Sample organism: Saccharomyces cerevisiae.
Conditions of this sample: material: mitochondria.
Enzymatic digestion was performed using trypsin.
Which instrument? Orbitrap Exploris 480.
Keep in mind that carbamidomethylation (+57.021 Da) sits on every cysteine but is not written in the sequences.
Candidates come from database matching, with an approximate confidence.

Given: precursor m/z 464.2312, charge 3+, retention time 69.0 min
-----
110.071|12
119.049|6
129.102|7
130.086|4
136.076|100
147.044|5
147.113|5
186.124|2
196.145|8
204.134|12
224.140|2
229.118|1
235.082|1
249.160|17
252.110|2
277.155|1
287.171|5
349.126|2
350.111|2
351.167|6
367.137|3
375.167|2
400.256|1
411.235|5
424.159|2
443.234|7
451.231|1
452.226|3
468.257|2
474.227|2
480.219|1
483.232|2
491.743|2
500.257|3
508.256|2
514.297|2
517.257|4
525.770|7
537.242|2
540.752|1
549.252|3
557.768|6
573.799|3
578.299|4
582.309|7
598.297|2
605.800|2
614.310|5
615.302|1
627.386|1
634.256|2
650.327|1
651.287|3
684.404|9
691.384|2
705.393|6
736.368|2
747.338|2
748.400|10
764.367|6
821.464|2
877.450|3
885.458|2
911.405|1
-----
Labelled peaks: y1 +K = 147.113; y2 +G = 204.134; y3 +M(ox) = 351.167; y5 +NI = 578.299; y6 +L = 691.384; y7 +G = 748.400; y8 +H = 885.458; y8++ = 443.234; y9++ +N = 500.257; y10++ +D = 557.768; y11++ +L = 614.310; b2 +YL = 277.155; y1-H2O = 129.102; y1-NH3 = 130.086; y2-H2O = 186.124; y3-CH4SO = 287.171; y4-CH4SO = 400.256; y5-CH4SO = 514.297; y6-CH4SO = 627.386; y7-CH4SO = 684.404; y8-CH4SO = 821.464; y8-CH4SO++ = 411.235; y9-CH4SO++ = 468.257; y9-NH3++ = 491.743; y10-CH4SO++ = 525.770; y10-NH3++ = 549.252; y11-CH4SO++ = 582.309; y11-NH3++ = 605.800; a2 = 249.160; int(LD) = 229.118; int(NH) = 252.110; int(DNH) = 367.137; int(NIM(ox)) = 375.167; int(DNHG) = 424.159; int(LDNH) = 480.219; Imm-H = 110.071; Imm-Y = 136.076
Putative peptide: YLDNHGLNIM(ox)GK
How sure: 99%
Elemental formula: C60H95N17O19S | Calculated mass: 1389.6711 Da | Error: +0.5 ppm | Intensity explained: 78% | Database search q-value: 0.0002 | Protein's organism: Saccharomyces cerevisiae | Measured neutral mass: 1389.672 Da | Order not fixed by the main ion series: N8-I9